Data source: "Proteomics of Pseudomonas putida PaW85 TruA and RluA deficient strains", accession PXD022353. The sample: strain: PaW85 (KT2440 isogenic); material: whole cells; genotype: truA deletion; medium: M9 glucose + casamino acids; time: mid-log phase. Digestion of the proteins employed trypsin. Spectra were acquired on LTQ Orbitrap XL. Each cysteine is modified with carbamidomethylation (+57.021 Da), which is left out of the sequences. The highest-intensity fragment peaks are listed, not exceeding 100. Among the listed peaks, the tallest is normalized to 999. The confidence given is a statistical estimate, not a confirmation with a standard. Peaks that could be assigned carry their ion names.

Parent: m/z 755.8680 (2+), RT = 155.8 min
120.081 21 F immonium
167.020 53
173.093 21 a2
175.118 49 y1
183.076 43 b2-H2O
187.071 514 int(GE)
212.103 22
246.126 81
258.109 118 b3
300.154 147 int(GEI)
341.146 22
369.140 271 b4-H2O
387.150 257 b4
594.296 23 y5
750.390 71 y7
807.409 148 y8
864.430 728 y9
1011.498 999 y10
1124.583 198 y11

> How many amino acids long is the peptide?
Residues: 15.

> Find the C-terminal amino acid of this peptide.
Arginine, R.

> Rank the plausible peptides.
1. EAGEIFGGGVNAFSR: confident, 99%

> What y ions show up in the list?
y1, y5, y7, y8, y9, y10 and y11.

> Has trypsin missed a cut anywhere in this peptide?
No missed sites.

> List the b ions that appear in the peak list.
b3 and b4.